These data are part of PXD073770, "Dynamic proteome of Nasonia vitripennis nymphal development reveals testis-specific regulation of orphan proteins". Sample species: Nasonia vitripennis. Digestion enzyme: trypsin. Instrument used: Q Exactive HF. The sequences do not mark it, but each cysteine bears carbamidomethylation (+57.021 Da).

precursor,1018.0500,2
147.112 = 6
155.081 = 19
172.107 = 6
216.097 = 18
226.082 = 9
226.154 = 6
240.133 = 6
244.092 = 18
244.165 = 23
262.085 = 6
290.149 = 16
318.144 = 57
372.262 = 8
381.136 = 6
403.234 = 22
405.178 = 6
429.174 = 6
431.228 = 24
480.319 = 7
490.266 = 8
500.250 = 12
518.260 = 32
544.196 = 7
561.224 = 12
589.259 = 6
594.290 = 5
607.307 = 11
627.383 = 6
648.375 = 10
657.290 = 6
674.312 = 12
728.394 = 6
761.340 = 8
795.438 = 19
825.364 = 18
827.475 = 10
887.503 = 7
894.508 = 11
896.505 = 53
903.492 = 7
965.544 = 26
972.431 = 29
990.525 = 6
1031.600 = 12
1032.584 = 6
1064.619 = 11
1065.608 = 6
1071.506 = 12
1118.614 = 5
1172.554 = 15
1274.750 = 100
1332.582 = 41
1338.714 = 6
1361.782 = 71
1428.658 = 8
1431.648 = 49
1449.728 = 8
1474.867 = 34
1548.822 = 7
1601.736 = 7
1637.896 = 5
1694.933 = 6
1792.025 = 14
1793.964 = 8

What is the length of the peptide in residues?
Number of residues: 18.

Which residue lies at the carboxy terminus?
K = lysine.

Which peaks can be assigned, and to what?
y1 at 147.112, int. PG at 155.081, a2 at 216.097, b2-18 at 226.082, y2-18 at 226.154, b2 at 244.092, y2 at 244.165, int. PGY at 318.144, y3 at 372.262, b4-17 at 381.136, int. PGYL at 431.228, int. PLVAV at 480.319, int. PGYLS at 518.260, b5-17 at 544.196, b5 at 561.224, int. PLVAVF at 627.383, y5 at 648.375, b6-17 at 657.290, b6 at 674.312, b7 at 761.340, y6 at 795.438, y16-18^2+ at 887.503, y7 at 894.508, y16^2+ at 896.505, y8 at 965.544, y9 at 1064.619, y11 at 1274.750, y12 at 1361.782, y13 at 1474.867, y15 at 1694.933, y16 at 1792.025

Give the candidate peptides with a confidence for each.
NEPGYLSPLVAVFFEKPK
Probability correct: 99%
Further peaks fit a co-eluting peptide: SSFNGIVCTVFGNSGFMGR, charge 2, m/z 1018.97; its peaks: y8 at 825.364, y9 at 972.431, y10 at 1071.506, y11 at 1172.554, y12 at 1332.582, y13 at 1431.648